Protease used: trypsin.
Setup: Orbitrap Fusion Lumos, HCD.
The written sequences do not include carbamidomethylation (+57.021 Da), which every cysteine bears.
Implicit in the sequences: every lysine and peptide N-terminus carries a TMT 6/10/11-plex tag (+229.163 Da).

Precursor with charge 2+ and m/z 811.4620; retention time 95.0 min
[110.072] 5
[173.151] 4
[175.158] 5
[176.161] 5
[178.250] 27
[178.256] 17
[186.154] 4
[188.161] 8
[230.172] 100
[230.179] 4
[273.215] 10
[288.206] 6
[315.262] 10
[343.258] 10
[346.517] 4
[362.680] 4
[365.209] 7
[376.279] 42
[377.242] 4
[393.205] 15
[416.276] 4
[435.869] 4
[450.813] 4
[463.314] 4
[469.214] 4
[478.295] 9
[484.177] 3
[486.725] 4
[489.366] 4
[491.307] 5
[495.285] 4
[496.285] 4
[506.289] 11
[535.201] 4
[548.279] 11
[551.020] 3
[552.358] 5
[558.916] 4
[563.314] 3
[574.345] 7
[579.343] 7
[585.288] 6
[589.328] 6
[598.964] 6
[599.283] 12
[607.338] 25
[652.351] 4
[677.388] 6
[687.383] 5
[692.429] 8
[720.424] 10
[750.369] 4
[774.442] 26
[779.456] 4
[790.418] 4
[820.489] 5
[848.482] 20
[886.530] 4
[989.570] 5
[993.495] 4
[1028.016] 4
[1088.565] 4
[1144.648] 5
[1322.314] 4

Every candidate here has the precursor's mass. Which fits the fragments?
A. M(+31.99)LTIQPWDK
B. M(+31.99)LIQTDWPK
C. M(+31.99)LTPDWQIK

A, namely M(+31.99)LTIQPWDK. Counting the matched b and y ions gives 9 for A, 5 for B and 5 for C.

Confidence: 90%
Fragment annotation: 376.279 y1, 491.307 y2, 677.388 y3, 774.442 y4, 393.205 b1, 506.289 b2, 607.338 b3, 720.424 b4, 848.482 b5, 589.328 b3-H2O, 365.209 a1, 478.295 a2, 579.343 a3, 692.429 a4, 820.489 a5, 230.172 tag ion